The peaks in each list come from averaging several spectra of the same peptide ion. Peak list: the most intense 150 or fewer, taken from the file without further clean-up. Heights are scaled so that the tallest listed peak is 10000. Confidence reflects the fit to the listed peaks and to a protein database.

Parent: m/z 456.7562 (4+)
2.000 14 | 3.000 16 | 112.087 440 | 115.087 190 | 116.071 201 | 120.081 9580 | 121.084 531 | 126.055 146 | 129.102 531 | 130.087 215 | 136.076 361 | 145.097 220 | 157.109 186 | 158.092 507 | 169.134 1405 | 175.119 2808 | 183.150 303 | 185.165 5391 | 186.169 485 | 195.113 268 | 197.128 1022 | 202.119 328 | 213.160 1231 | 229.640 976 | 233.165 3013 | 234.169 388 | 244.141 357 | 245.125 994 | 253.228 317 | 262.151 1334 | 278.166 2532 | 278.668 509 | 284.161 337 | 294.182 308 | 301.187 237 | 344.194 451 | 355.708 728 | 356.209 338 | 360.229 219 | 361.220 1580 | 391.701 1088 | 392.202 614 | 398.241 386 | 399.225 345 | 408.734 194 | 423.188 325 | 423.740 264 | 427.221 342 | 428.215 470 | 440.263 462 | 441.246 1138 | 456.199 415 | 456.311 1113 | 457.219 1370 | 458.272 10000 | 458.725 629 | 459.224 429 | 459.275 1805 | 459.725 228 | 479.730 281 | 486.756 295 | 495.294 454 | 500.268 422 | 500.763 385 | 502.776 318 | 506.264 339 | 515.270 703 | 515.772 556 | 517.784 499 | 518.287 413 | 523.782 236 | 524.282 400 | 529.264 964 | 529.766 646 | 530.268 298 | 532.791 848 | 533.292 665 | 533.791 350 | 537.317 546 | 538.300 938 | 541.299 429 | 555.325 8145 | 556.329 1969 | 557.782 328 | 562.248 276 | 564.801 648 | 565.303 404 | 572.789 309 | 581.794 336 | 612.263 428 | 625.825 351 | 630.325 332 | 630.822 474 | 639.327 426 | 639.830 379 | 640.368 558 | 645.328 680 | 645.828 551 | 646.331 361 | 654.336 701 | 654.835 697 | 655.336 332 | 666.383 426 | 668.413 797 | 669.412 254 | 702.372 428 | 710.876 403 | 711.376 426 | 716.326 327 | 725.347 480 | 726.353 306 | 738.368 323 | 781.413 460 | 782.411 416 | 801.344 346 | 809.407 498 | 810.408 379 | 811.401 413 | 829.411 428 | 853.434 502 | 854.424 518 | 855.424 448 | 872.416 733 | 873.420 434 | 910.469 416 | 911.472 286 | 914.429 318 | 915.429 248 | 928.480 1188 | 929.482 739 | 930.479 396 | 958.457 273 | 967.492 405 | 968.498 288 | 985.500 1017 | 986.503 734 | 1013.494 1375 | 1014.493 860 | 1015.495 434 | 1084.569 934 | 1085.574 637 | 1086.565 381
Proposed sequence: VIFLTADAFGVLPPVSR with a sodium ion in place of a proton (+21.982 Da) (unlocalised) [confident]
Assignments:
112.087	Imm-R-NH3
120.081	Imm-F
121.084	Imm-F iso1
157.109	y1-H2O
158.092	y1-NH3
169.134	internal PV-CO
175.119	y1
185.165	a2
186.169	a2 iso1
195.113	internal PP
197.128	internal PV
213.160	b2
229.640	y4²⁺
244.141	y2-H2O
245.125	y2-NH3
262.151	y2
278.166	y5²⁺
278.668	y5²⁺ iso1
284.161	internal PVS
294.182	internal PPV
344.194	y3-NH3
360.229	b3
361.220	y3
423.188	internal LTAD[+21.9819]
440.263	y4-H2O
441.246	y4-NH3
537.317	y5-H2O
538.300	y5-NH3
555.325	y5
556.329	y5 iso1
581.794	y11-NH3²⁺
625.825	y12²⁺
668.413	y6
669.412	y6 iso1

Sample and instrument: The sample material stems from Escherichia coli. How were the ions fragmented? By HCD.